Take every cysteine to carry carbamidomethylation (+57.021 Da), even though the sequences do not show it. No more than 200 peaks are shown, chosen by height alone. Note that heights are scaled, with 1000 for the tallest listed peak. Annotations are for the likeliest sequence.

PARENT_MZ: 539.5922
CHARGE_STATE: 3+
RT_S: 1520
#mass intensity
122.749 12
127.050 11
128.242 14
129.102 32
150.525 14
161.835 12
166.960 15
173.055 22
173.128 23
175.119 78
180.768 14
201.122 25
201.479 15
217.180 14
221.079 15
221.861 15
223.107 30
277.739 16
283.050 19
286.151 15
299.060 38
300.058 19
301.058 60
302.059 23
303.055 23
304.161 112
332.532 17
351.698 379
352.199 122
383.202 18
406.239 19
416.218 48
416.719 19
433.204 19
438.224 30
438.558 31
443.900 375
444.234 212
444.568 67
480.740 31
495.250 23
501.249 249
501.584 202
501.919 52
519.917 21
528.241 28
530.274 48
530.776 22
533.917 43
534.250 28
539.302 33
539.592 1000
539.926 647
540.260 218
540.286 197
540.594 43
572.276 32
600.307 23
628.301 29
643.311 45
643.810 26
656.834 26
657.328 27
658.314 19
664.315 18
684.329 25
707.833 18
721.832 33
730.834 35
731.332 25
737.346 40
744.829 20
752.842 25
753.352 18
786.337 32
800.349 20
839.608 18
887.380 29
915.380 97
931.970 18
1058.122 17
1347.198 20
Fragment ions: y1 +R = 175.119, y2 +E = 304.161, y3 +E = 433.204, y5++ +IR = 351.698, y6++ +E = 416.218, y7++ +E = 480.740, y8++ +V = 530.274, y10+++ +NR = 443.900, y12+++ +GD = 501.249, b2 +DG = 173.055, b7 = 786.337, b8 +E = 915.380, b12++ = 721.832, y2-H2O = 286.151, y4-NH3 = 572.276, y10-NH3++ = 656.834, a8 = 887.380, p-NH3+++ = 533.917, p+++ = 539.592, y5++ iso1 = 352.199, y6++ iso1 = 416.719, y10+++ iso1 = 444.234, y10+++ iso2 = 444.568, y12+++ iso1 = 501.584, y12+++ iso2 = 501.919, y8++ iso1 = 530.776, p-NH3+++ iso1 = 534.250, p+++ iso1 = 539.926, p+++ iso2 = 540.260, p+++ iso3 = 540.594
Top hit: DGDNRVEEIREER [99%]
Theoretical neutral mass: 1615.7550 Da
Intensity explained: 76%
Backbone bonds with an ion: 10 of 12
Order not fixed by the main ion series: N4-R5, I9-R10

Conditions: Protease for the digest: trypsin. The mass spectrometer used for acquisition was Orbitrap Fusion.